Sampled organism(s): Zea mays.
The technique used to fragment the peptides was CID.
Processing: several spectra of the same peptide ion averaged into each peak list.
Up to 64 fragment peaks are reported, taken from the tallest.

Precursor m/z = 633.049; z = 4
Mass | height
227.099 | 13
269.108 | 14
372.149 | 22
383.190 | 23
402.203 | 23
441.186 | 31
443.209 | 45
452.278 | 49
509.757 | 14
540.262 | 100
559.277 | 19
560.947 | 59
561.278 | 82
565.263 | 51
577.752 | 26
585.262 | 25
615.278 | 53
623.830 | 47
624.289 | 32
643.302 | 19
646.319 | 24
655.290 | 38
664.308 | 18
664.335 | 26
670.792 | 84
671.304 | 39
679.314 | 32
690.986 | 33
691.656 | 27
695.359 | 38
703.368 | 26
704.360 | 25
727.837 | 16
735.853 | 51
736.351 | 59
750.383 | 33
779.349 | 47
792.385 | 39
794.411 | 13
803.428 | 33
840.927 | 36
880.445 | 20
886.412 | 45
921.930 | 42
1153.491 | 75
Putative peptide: ETIDPMATIEFKPNTADDPHMR
How sure: fairly high, 90%
Theoretical neutral mass: 2528.1676 Da
Bonds covered: 8 of 21
Stretches of unproven order: E1-D4, P5-M6, T8-I9, E10-K12, P13-D17, H20-R22
Peak annotations: 443.21 -> y3, 540.26 -> y4, 643.30 -> internal PMATIE, 655.29 -> y5, 690.99 -> y18^3, 779.35 -> y13^2, 886.41 -> y15^2, 921.93 -> y16^2, 1153.49 -> y10